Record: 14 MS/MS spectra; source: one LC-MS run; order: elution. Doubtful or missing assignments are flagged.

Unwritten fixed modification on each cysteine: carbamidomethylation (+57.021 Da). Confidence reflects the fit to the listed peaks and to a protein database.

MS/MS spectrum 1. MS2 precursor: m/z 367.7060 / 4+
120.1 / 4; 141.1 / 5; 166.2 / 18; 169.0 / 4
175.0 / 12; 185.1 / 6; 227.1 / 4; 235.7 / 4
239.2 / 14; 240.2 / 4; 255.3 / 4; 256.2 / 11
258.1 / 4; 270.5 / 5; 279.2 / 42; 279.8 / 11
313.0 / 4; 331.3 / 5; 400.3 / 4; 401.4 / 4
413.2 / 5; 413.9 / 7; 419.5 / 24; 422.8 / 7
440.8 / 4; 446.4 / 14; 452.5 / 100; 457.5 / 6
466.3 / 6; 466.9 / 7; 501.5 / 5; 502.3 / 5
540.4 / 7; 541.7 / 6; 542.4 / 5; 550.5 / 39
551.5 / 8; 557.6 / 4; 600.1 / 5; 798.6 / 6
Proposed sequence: IVRPASGTEPERR, 99%
Matched intensity: 59%
Measured neutral mass: 1466.795 Da
Fragment assignments: 166.2 is y2^2+ | 175.0 is y1 | 279.2 is y4^2+ | 331.3 is y2 | 419.5 is y11^3+ | 422.8 is y7^2+ | 446.4 is y12-H2O^3+ | 452.5 is y12^3+ | 550.5 is y10^2+

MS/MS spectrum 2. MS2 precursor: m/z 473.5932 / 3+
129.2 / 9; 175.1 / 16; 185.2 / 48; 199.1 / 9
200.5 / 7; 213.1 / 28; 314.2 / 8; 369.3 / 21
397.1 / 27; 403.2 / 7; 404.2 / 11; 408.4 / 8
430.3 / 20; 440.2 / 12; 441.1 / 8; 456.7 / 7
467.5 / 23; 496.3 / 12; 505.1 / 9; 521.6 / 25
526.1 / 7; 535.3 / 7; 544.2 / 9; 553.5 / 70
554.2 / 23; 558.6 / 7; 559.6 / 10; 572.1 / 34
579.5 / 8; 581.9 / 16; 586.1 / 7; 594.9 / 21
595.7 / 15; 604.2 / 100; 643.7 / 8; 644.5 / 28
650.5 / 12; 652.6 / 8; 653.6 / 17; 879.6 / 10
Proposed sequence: IVTPETKAEM(+15.99)KR, 99%
Matched intensity: 57%
Measured neutral mass: 1417.758 Da
Fragment assignments: 175.1 is y1 | 185.2 is a2 | 213.1 is b2 | 314.2 is b3 | 369.3 is y9^3+ | 403.2 is y10^3+ | 440.2 is y7^2+ | 505.1 is y8^2+ | 553.5 is y9^2+ | 579.5 is y4 | 594.9 is y10-H2O^2+ | 604.2 is y10^2+ | 644.5 is y11-H2O^2+ | 650.5 is y5 | 653.6 is y11^2+ | 879.6 is y7

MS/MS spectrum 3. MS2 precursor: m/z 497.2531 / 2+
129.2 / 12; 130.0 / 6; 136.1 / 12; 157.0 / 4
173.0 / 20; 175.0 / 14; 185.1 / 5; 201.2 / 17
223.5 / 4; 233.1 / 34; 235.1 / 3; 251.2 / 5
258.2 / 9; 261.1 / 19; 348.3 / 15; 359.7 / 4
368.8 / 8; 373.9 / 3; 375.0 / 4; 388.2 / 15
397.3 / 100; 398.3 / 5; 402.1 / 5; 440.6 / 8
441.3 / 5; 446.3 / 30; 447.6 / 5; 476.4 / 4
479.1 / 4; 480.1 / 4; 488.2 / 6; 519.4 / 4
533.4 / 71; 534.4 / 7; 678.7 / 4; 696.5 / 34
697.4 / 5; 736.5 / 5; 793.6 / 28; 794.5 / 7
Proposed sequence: ISPYSPSSR, 99%
Matched intensity: 60%
Measured neutral mass: 992.492 Da
Fragment assignments: 136.1 is imm(Y) | 175.0 is y1 | 201.2 is b2 | 258.2 is y5-H2O^2+ | 397.3 is y7^2+ | 446.3 is y4 | 533.4 is y5 | 534.4 is y5 iso1 | 696.5 is y6 | 697.4 is y6 iso1 | 793.6 is y7 | 794.5 is y7 iso1

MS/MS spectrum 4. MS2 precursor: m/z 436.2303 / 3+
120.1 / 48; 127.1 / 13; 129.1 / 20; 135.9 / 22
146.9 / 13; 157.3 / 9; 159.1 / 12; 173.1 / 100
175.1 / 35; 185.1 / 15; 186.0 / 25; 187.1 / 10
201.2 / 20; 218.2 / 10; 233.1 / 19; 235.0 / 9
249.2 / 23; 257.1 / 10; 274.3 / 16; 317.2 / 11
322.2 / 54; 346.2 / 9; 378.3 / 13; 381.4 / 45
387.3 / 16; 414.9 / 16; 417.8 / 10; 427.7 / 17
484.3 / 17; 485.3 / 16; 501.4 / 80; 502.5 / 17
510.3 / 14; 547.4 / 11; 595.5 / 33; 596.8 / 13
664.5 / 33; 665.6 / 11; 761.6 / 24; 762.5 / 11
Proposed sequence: SLGSSNPYNLVR, 99%
Matched intensity: 51%
Measured neutral mass: 1305.669 Da
Fragment assignments: 173.1 is a2 | 175.1 is y1 | 201.2 is b2 | 274.3 is y2 | 322.2 is b7^2+ | 381.4 is y6^2+ | 387.3 is y3 | 501.4 is y4 | 502.5 is y4 iso1 | 664.5 is y5 | 665.6 is y5 iso1 | 761.6 is y6 | 762.5 is y6 iso1

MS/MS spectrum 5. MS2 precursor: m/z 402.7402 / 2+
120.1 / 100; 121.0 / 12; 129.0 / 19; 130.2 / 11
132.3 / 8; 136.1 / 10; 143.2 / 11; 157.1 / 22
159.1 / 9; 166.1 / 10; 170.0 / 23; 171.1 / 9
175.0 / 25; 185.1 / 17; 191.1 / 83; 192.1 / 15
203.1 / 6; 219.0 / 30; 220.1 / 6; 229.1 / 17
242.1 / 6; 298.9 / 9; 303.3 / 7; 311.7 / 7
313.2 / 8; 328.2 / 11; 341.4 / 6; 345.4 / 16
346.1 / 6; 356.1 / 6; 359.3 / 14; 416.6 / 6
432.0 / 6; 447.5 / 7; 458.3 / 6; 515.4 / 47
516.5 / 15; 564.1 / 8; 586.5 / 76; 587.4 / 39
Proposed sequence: AFAGLVAR, 99%
Matched intensity: 65%
Measured neutral mass: 803.466 Da
Fragment assignments: 120.1 is imm(F) | 157.1 is y1-H2O | 175.0 is y1 | 191.1 is a2 | 219.0 is b2 | 229.1 is y2-NH3 | 328.2 is y3-NH3 | 345.4 is y3 | 458.3 is y4 | 515.4 is y5 | 516.5 is y5 iso1 | 586.5 is y6 | 587.4 is y6 iso1

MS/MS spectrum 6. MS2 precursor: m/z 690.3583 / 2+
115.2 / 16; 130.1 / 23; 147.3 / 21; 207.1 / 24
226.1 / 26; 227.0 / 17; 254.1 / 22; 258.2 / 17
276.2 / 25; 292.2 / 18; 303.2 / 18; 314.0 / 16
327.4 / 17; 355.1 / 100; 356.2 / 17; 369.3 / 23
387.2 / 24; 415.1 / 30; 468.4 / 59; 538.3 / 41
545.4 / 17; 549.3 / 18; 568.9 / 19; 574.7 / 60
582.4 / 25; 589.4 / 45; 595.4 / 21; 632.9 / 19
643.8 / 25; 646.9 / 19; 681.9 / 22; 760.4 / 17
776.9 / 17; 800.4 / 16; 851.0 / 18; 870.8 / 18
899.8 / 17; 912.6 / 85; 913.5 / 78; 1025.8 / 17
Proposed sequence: PQEIPHFIDGAR, 90%
Matched intensity: 30%
Measured neutral mass: 1378.702 Da
Fragment assignments: 226.1 is b2 | 303.2 is y3 | 327.4 is a3 | 355.1 is b3 | 356.2 is b3 iso1 | 468.4 is b4 | 912.6 is y8 | 1025.8 is y9

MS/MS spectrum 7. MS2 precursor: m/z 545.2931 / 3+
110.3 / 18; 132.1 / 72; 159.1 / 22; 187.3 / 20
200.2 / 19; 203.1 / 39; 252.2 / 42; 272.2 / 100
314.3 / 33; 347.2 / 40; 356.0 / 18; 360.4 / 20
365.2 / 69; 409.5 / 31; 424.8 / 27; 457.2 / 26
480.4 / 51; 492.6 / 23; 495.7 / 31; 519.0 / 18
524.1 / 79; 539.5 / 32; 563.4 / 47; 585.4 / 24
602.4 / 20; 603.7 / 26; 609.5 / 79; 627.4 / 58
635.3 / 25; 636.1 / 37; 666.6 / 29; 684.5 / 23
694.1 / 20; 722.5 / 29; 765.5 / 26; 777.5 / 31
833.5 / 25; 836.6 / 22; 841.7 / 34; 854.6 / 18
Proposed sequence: HNIPFLATLM(+15.99)AHPR, 99%
Matched intensity: 48%
Measured neutral mass: 1632.857 Da
Fragment assignments: 110.3 is imm(H) | 252.2 is b2 | 272.2 is y2 | 314.3 is y5^2+ | 347.2 is b3-H2O | 365.2 is b3 | 409.5 is y3 | 457.2 is y8^2+ | 480.4 is y4 | 539.5 is precursor-H2O^3+ | 609.5 is b5 | 627.4 is y5 | 635.3 is y11^2+ | 722.5 is b6 | 841.7 is y7

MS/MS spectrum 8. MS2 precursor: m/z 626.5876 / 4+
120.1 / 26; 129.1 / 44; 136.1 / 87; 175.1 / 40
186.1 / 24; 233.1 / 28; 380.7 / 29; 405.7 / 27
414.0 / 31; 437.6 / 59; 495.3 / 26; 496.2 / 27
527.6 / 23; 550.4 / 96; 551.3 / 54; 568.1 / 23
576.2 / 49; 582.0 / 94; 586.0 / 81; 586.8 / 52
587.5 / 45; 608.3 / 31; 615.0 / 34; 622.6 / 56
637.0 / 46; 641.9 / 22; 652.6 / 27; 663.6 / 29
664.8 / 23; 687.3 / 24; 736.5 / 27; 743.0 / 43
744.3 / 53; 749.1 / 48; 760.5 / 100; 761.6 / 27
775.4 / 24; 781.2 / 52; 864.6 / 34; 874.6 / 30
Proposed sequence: YPNDKTGQINTVLGKNPLLFDR, 99%
Matched intensity: 37%
Measured neutral mass: 2502.321 Da
Fragment assignments: 120.1 is imm(F) | 136.1 is imm(Y) | 175.1 is y1 | 233.1 is a2 | 550.4 is y4 | 663.6 is y5 | 687.3 is y12^2+ | 744.3 is y13^2+ | 760.5 is y6 | 761.6 is y6 iso1 | 781.2 is y21^3+ | 864.6 is y15^2+ | 874.6 is y7

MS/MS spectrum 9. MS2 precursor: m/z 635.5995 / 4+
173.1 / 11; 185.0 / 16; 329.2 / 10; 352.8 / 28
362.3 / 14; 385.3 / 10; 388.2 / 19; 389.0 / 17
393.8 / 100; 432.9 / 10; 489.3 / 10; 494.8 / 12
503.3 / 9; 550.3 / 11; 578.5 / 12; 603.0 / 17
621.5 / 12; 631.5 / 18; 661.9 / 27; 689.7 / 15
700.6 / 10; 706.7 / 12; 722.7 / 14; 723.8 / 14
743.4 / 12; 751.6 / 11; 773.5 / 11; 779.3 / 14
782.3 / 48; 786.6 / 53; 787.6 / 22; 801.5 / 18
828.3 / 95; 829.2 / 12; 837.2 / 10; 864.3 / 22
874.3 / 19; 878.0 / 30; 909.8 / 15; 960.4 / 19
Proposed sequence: HNALNATAALAVAHELGVPSDAIRK, 90%
Matched intensity: 55%
Measured neutral mass: 2538.369 Da
Fragment assignments: 393.8 is y7^2+ | 432.9 is b9^2+ | 550.3 is b5 | 621.5 is b6 | 631.5 is precursor-H2O^4+ | 689.7 is y6 | 722.7 is b7 | 743.4 is b15^2+ | 782.3 is y15^2+ | 786.6 is y7 | 787.6 is y7 iso1 | 828.3 is b17^2+ | 874.3 is y17^2+ | 909.8 is y18^2+ | 960.4 is y19^2+

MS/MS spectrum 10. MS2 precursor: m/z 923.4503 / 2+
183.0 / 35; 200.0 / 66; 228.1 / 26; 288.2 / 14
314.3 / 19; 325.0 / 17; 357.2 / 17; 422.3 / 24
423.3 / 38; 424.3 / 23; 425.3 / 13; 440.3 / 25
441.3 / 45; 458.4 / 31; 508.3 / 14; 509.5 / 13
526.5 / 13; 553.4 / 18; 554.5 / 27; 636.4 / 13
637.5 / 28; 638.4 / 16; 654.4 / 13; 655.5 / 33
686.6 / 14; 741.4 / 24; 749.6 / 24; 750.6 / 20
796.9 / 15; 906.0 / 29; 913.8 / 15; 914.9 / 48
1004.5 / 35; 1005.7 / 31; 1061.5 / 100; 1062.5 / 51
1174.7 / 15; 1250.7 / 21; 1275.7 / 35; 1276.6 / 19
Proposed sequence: QVETITIGPEDDMELR, 99%
Matched intensity: 57%
Measured neutral mass: 1844.886 Da
Fragment assignments: 200.0 is a2 | 228.1 is b2 | 288.2 is y2 | 357.2 is b3 | 440.3 is b4-H2O | 441.3 is b4-NH3 | 458.4 is b4 | 553.4 is b5-H2O | 554.5 is b5-NH3 | 654.4 is b6-H2O | 655.5 is b6-NH3 | 914.9 is precursor-H2O^2+ | 1004.5 is y8 | 1061.5 is y9 | 1062.5 is y9 iso1 | 1174.7 is y10 | 1275.7 is y11 | 1276.6 is y11 iso1

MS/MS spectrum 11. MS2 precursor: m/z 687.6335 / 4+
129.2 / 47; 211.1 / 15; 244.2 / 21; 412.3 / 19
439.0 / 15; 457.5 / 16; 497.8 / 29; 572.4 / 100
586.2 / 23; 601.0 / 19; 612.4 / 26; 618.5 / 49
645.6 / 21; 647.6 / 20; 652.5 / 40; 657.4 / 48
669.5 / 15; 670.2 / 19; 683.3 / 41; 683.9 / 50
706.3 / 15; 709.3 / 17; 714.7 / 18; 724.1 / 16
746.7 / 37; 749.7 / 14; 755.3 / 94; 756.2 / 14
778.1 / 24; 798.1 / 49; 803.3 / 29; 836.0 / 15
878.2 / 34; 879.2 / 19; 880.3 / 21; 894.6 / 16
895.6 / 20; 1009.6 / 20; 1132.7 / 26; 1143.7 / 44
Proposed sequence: AATLKPIAQVAEKLGIPDEALHNYGK, 90%
Matched intensity: 61%
Measured neutral mass: 2746.505 Da
Fragment assignments: 129.2 is y1-H2O | 244.2 is b3 | 497.8 is b10^2+ | 572.4 is y10^2+ | 618.5 is y5 | 652.5 is b13-H2O^2+ | 657.4 is y12^2+ | 683.3 is precursor-H2O^4+ | 709.3 is b14-H2O^2+ | 746.7 is b15^2+ | 755.3 is y21^3+ | 778.1 is y14^2+ | 798.1 is y22^3+ | 803.3 is b16^2+ | 878.2 is y16^2+ | 894.6 is b9 | 1143.7 is y10

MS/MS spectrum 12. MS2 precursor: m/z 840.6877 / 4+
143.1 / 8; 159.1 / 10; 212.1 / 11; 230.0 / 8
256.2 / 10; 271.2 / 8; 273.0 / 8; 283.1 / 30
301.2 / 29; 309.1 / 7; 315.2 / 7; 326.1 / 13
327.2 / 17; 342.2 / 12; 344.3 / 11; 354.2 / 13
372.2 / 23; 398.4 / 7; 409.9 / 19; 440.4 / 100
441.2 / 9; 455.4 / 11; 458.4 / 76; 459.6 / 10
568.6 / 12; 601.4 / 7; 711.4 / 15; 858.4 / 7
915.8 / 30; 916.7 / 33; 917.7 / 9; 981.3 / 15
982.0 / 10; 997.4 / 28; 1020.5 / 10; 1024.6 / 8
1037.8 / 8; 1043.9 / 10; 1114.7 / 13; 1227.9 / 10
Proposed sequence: AASAAPAWTGQTAEAKDLYELGEIPPLGHVPAK, 60%
Measured neutral mass: 3358.722 Da
Fragment assignments: 143.1 is b2 | 159.1 is imm(W) | 212.1 is b3-H2O | 230.0 is b3 | 273.0 is a4 | 283.1 is b4-H2O | 301.2 is b4 | 315.2 is y3 | 344.3 is a5 | 354.2 is b5-H2O | 372.2 is b5 | 409.9 is y8^2+ | 458.4 is y9^2+ | 915.8 is y9 or y17-H2O^2+

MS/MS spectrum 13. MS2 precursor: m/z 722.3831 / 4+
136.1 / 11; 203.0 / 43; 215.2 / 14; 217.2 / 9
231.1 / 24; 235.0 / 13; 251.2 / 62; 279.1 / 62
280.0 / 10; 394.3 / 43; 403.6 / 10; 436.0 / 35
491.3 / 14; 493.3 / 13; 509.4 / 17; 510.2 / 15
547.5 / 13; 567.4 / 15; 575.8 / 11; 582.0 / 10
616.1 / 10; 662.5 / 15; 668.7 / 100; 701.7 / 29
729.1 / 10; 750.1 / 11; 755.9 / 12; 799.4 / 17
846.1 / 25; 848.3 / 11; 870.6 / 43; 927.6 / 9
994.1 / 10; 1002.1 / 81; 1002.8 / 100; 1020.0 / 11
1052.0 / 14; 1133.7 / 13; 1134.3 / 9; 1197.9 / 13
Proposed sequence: FMITEYVPTDERTTGKFPLILTTGR, 90%
Matched intensity: 54%
Measured neutral mass: 2885.503 Da
Fragment assignments: 136.1 is imm(Y) | 215.2 is y2-NH3 | 251.2 is a2 | 279.1 is b2 | 436.0 is y8^2+ | 491.3 is b8^2+ | 493.3 is b4 | 509.4 is y9^2+ | 547.5 is y5 | 668.7 is y18^3+ | 701.7 is y19^3+ | 755.9 is y20^3+ | 870.6 is y8 | 1002.1 is y18^2+ | 1052.0 is y19^2+ | 1197.9 is y21^2+

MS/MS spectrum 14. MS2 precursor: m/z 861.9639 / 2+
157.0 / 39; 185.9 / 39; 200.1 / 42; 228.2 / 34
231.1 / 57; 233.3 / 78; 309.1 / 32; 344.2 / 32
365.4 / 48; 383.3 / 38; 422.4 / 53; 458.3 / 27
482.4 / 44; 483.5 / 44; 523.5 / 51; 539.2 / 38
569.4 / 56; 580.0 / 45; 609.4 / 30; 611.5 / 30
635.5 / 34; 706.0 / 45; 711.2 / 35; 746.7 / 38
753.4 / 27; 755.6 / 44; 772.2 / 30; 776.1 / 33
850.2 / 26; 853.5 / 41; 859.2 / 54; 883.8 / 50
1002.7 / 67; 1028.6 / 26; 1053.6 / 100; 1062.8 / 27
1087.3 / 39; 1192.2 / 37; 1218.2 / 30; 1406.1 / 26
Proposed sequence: GVGQGTGLGLSQVFGFAK, 90%
Matched intensity: 28%
Measured neutral mass: 1721.913 Da
Fragment assignments: 157.0 is b2 | 365.4 is y3 | 422.4 is y4 | 482.4 is b6-H2O | 539.2 is b7-H2O | 569.4 is y5 | 755.6 is y15^2+ | 883.8 is y8 | 1053.6 is y10

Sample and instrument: Organism of origin: Methylorubrum extorquens PA1. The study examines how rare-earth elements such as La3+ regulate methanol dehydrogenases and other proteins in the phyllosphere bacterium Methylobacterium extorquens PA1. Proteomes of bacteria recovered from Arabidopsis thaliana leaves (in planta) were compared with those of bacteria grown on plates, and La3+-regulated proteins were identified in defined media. Sample conditions: strain: PA1; material: bacterial cells. Digested with trypsin. Instrument: Orbitrap Fusion, HCD. Expect fragment mass errors of up to 0.5 m/z.